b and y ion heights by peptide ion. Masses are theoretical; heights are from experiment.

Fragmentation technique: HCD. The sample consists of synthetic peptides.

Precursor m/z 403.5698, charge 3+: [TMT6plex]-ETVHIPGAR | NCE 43
[175.12, 31] (y1)
[200.62, 4] (y4²⁺)
[246.16, 4] (y2)
[303.18, 13] (y3)
[359.21, 39] (b1)
[400.23, 65] (y4)
[460.26, 100] (b2)
[513.31, 7] (y5)
[559.33, 44] (b3)
[696.39, 2] (b4)

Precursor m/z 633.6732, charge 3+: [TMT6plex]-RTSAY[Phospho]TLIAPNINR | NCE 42
[175.12, 47] (y1)
[193.64, 4] (b1²⁺)
[244.16, 3] (b2²⁺)
[287.68, 15] (b3²⁺)
[289.16, 9] (y2)
[307.17, 22] (y5²⁺)
[323.20, 33] (b4²⁺)
[342.69, 2] (y6²⁺)
[386.27, 9] (b1)
[402.25, 13] (y3)
[444.71, 83] (b5²⁺)
[487.32, 3] (b2)
[495.24, 87] (b6²⁺)
[516.29, 27] (y4)
[551.78, 39] (b7²⁺)
[574.35, 4] (b3)
[608.32, 7] (b8²⁺)
[613.34, 100] (y5)
[643.84, 6] (b9²⁺)
[645.39, 6] (b4)
[684.38, 78] (y6)
[797.46, 40] (y7)
[888.42, 5] (b5)
[910.55, 10] (y8)
[989.47, 9] (b6)
[1011.59, 5] (y9)
[1102.55, 9] (b7)
[1215.63, 4] (b8)
[1286.67, 2] (b9)
[1325.66, 1] (y11)

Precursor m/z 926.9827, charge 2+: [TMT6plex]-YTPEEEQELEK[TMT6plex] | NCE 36
[376.28, 68] (y1)
[393.23, 97] (b1)
[494.28, 100] (b2)
[505.32, 36] (y2)
[618.40, 40] (y3)
[680.35, 6] (y9²⁺)
[720.38, 21] (b4)
[730.87, 5] (y10²⁺)
[747.45, 21] (y4)
[849.42, 24] (b5)
[875.50, 22] (y5)
[978.46, 21] (b6)
[1004.55, 22] (y6)
[1106.52, 16] (b7)
[1133.59, 22] (y7)
[1235.56, 29] (b8)
[1262.63, 6] (y8)
[1348.65, 13] (b9)
[1359.68, 95] (y9)
[1460.73, 30] (y10)
[1477.69, 19] (b10)